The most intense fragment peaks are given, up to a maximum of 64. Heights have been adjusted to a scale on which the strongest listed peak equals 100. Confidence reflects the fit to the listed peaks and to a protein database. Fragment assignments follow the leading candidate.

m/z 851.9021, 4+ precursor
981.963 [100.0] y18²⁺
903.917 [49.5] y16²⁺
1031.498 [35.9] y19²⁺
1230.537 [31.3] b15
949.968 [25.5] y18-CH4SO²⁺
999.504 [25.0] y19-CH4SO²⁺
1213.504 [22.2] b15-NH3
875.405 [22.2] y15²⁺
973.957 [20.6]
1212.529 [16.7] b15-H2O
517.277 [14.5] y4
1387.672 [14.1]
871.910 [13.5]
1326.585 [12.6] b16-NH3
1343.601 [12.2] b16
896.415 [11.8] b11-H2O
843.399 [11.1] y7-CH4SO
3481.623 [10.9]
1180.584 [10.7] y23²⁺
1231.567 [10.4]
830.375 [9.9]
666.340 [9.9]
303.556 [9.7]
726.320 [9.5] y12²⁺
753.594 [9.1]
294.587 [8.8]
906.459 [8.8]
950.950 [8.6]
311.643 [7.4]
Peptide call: GGWGSGNLGAGMAGGLVGVGGIQGEKETM[Oxidation]QDLNDR
Confidence in the match: 0.60
Neutral mass: 3403.579 Da

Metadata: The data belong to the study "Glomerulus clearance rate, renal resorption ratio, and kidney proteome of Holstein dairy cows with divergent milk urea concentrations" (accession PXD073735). The origin of the sample is Bos taurus. Sample details: strain: German Holstein; material: kidney cortex and medulla; medium: total mixed ration, 15% crude protein. Protein digestion was performed with trypsin. For these measurements the instrument was Q Exactive HF.